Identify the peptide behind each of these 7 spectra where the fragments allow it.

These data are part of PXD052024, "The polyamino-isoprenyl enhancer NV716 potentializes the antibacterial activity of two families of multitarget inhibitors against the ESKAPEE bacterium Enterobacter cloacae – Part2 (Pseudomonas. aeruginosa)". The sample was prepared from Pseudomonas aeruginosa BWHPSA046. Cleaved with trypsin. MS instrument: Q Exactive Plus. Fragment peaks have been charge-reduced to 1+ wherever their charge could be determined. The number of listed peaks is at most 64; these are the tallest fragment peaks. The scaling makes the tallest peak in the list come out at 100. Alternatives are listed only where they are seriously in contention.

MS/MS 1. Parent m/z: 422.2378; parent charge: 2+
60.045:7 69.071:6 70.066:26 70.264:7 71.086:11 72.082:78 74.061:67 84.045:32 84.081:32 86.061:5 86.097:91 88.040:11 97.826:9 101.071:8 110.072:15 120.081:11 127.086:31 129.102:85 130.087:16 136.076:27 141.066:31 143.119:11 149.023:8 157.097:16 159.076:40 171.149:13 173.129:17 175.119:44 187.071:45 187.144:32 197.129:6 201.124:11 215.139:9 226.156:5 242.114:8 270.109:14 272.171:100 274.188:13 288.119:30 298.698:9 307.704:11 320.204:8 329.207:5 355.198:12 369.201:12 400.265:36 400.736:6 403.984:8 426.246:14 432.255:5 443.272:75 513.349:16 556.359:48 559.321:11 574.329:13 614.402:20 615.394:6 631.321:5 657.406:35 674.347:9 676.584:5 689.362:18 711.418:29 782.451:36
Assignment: ADTLK[+43.0058]PR (90%)
Chemical formula: C35H62N12O12
Intensity explained: 44%
Precursor neutral mass: 842.461 Da
Annotated peaks: 175.119 is y1, 272.171 is y2, 443.272 is y3, 556.359 is y4, 657.406 is y5, 329.207 is y5^2, 187.071 is b2, 288.119 is b3, 426.246 is y3-NH3, 320.204 is y5-H2O^2, 270.109 is b3-H2O, 159.076 is a2, 70.066 is imm(P), 74.061 is imm(T), 86.097 is imm(L/I), 88.040 is imm(D)

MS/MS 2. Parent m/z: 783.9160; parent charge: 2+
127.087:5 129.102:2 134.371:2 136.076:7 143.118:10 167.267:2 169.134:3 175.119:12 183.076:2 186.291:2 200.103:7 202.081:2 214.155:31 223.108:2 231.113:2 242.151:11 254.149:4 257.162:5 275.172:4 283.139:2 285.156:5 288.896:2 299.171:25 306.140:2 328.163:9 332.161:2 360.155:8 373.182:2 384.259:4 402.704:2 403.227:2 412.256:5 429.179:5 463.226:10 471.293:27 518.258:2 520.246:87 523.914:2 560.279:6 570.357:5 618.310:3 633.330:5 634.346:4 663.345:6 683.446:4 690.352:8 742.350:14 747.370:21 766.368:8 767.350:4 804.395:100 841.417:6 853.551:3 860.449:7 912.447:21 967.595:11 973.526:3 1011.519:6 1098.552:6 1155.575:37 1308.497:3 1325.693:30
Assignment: [+57.0215]-ALGIGSVAVHSDIDR (60%) or something unlisted (40%)
Precursor neutral mass: 1565.817 Da
Annotated peaks: 175.119 is y1, 403.227 is y3, 518.258 is y4, 742.350 is y6, 841.417 is y7, 912.447 is y8, 1011.519 is y9, 1098.552 is y10, 1155.575 is y11, 1325.693 is y13, 663.345 is y13^2, 242.151 is b2, 299.171 is b3, 412.256 is b4, 214.155 is a2, 384.259 is a4

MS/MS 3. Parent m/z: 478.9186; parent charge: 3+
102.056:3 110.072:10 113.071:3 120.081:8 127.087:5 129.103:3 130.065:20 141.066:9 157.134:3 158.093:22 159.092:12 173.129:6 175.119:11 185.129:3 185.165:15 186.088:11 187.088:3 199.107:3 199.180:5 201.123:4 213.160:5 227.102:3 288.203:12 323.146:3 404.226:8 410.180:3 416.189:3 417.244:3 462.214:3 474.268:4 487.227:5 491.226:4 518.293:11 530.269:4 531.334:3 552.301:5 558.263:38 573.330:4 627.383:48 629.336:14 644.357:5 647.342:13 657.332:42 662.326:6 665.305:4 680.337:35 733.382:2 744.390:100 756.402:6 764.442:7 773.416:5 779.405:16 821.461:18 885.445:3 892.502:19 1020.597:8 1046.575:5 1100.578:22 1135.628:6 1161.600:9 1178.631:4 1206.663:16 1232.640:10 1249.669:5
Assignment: NAADK[+43.0058]AGHPLELR (85%) or something unlisted (15%)
Chemical formula: C60H99N21O20
Intensity explained: 28%
Precursor neutral mass: 1433.734 Da
Annotated peaks: 175.119 is y1, 288.203 is y2, 417.244 is y3, 627.383 is y5, 764.442 is y6, 821.461 is y7, 892.502 is y8, 1178.631 is y10, 1249.669 is y11, 186.088 is b2, 1046.575 is y9-NH3, 1161.600 is y10-NH3, 1232.640 is y11-NH3, 158.093 is a2, 102.056 is imm(E), 110.072 is imm(H)

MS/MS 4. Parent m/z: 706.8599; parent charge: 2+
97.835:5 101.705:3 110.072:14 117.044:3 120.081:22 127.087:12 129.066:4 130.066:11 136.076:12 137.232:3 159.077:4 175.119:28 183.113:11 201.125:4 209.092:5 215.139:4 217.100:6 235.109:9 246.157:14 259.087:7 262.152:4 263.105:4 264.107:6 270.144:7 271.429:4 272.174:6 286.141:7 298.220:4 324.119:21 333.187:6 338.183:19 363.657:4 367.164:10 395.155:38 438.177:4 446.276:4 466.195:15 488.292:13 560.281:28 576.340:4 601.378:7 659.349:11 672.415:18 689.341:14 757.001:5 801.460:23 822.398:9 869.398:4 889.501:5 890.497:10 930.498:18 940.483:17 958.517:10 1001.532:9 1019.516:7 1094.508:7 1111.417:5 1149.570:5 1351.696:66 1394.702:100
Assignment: QPDAAEEALAK[+43.0058]AR (90%)
Chemical formula: C58H97N19O22
Intensity explained: 28%
Precursor neutral mass: 1411.705 Da
Annotated peaks: 175.119 is y1, 246.157 is y2, 488.292 is y4, 601.378 is y5, 672.415 is y6, 801.460 is y7, 930.498 is y8, 1001.532 is y9, 209.092 is b2-NH3, 324.119 is b3-NH3, 395.155 is b4-NH3, 466.195 is b5-NH3

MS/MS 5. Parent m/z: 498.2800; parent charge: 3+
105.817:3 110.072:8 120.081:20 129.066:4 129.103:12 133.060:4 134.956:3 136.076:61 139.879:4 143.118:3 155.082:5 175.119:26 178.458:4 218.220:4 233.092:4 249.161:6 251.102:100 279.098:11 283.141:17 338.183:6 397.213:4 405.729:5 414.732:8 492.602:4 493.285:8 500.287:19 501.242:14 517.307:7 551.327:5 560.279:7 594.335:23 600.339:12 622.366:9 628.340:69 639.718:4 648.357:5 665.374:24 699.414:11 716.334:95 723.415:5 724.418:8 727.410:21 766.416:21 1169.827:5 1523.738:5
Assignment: RLTEQVTATFK[+43.0058]R (85%) or something unlisted (15%)
Chemical formula: C64H109N21O20
Intensity explained: 37%
Precursor neutral mass: 1491.818 Da
Annotated peaks: 175.119 is y1, 493.285 is y3, 594.335 is y4, 665.374 is y5, 766.416 is y6, 500.287 is b4, 628.340 is b5, 727.410 is b6, 414.732 is b7^2, 648.357 is y5-NH3, 405.729 is b7-H2O^2, 699.414 is a6, 492.602 is precursor-NH3^3, 120.081 is imm(F)

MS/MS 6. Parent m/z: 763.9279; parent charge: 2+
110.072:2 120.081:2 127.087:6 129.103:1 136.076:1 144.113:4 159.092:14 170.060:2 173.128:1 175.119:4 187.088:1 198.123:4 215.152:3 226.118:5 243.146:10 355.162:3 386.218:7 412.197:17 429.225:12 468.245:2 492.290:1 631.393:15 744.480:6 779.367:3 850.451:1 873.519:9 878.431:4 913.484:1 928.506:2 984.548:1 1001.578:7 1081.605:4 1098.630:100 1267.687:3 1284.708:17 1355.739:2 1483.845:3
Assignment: K[+43.0058]AWPQELPLFVR (70%) or [+43.0058]-KAWPQELPLFVR (20%)
Same sequence; the site is what is uncertain.
Precursor neutral mass: 1525.841 Da
Annotated peaks, taking the likeliest candidate: 175.119 is y1, 631.393 is y5, 744.480 is y6, 873.519 is y7, 1001.578 is y8, 1098.630 is y9, 1284.708 is y10, 1355.739 is y11, 243.146 is b2, 429.225 is b3, 984.548 is y8-NH3, 492.290 is y8-H2O^2, 1081.605 is y9-NH3, 1267.687 is y10-NH3, 226.118 is b2-NH3, 412.197 is b3-NH3, 144.113 is a1, 215.152 is a2, 355.162 is int(PQE), 468.245 is int(PQEL), 120.081 is imm(F), 159.092 is imm(W)

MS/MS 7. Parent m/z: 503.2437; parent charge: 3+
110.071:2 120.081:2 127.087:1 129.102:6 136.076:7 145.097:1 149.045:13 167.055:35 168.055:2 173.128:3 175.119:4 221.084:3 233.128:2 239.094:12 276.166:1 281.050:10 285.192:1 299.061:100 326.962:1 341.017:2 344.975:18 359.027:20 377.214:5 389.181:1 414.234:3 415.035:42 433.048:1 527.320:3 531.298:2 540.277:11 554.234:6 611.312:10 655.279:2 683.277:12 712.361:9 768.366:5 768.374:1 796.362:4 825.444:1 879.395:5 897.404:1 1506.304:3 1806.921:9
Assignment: PGFHDELTAYTTR (99%)
Chemical formula: C67H98N18O22
Intensity explained: 23%
From protein: Glutamate-1-semialdehyde 2,1-aminomutase (hemL, P48247)
Precursor neutral mass: 1506.709 Da
Annotated peaks: 175.119 is y1, 276.166 is y2, 377.214 is y3, 540.277 is y4, 611.312 is y5, 712.361 is y6, 825.444 is y7, 554.234 is b5, 683.277 is b6, 796.362 is b7, 897.404 is b8, 879.395 is b8-H2O, 127.087 is a2, 655.279 is a6, 768.366 is a7, 110.071 is imm(H), 120.081 is imm(F), 136.076 is imm(Y)